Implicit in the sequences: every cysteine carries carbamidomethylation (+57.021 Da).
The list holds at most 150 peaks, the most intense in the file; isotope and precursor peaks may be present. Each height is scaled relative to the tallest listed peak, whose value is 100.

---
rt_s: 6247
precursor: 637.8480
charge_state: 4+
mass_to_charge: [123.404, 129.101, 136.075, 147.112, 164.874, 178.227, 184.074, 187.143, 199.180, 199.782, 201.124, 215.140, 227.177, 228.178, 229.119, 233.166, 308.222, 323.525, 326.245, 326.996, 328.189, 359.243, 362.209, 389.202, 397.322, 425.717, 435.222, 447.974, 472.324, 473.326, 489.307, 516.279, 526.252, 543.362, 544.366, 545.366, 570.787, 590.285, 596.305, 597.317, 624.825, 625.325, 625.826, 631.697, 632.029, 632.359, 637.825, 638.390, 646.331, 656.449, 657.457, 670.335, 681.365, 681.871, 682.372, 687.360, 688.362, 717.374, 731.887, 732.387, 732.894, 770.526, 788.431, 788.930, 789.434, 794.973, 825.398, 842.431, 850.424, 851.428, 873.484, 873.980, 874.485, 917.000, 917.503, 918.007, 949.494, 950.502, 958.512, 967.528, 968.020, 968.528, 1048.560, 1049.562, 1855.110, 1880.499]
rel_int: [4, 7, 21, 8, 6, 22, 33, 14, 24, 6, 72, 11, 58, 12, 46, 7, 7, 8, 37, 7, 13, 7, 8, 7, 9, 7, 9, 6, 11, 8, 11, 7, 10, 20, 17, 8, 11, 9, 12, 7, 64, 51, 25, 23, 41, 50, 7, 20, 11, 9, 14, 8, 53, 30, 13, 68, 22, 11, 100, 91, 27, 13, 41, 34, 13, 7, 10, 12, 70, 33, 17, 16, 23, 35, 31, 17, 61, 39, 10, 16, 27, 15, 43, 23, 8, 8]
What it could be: {"DLVSSLTSGLLTIGDRFGGALDAAAK": "90%"}
Monoisotopic mass: 2547.3544 Da
Error: +3.3 ppm
Share of listed intensity explained: 45%
Protein match: ATP-citrate synthase (Acly, Q91V92)
Position in protein: 909-934
Protein's organism: Mus musculus
Order not shown by the fragments: D1-L2, S4-L6, T7-S8, G9-L10, D15-G18, G19-A25
Identified fragments:
129.10  y1-H2O
147.11  y1
201.12  a2
229.12  b2
328.19  b3
389.20  internal SSLT
596.31  y12²⁺
597.32  b6-H2O
624.83  y13²⁺
625.33  y13²⁺ isotope
625.83  y13²⁺ 2nd isotope
681.37  y14²⁺
681.87  y14²⁺ isotope
682.37  y14²⁺ 2nd isotope
731.89  y15²⁺
732.39  y15²⁺ isotope
732.89  y15²⁺ 2nd isotope
788.43  y16²⁺
788.93  y16²⁺ isotope
789.43  y16²⁺ 2nd isotope
842.43  b9-H2O
873.48  y18²⁺
873.98  y18²⁺ isotope
874.49  y18²⁺ 2nd isotope
917.00  b18²⁺
917.50  b18²⁺ isotope
918.01  b18²⁺ 2nd isotope
958.51  y20-H2O²⁺
967.53  y20²⁺

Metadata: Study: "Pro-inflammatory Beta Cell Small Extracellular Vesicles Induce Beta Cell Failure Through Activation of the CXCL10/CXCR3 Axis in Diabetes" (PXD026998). organism=Mus musculus. Proteins were digested with trypsin. For these measurements the instrument was Orbitrap Fusion Lumos and fragmentation was done by HCD.